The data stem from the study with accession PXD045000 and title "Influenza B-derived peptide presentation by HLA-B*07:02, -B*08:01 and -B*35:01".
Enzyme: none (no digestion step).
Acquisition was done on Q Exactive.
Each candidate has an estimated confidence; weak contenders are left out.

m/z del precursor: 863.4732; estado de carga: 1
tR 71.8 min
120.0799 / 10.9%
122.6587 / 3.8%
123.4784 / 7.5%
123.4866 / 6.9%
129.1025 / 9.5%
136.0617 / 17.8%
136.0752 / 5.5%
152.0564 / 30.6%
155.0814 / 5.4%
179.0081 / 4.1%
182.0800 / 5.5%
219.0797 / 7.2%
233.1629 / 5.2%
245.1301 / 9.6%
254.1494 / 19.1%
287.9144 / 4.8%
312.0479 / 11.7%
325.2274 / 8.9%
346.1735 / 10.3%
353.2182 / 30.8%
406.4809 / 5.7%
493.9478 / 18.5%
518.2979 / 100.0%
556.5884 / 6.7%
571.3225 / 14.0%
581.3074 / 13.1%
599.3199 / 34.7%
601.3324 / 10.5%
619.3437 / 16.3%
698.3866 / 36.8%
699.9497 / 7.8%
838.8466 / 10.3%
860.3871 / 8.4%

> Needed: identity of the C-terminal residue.
Residue: phenylalanine (F).

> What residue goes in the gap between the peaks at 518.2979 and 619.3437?
For a gap of 101.0458, the match is threonine (T), with residue mass 101.0477.

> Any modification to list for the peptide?
None to report.

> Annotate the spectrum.
518.2979 (y5), 619.3437 (y6 +T), 245.1301 (b2 +FP), 346.1735 (b3 +T), 599.3199 (b6 +PGV), 698.3866 (b7 +V), 601.3324 (y6-18), 581.3074 (b6-18), 571.3225 (a6), 155.0814 (int PG), 254.1494 (int PGV), 353.2182 (int PGVV), 120.0799 (immonium F)

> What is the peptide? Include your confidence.
FPTPGVVF 0.98

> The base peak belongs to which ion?
mz=518.2979; ion=y5; description=the last 5 residues (PGVVF), charge 1+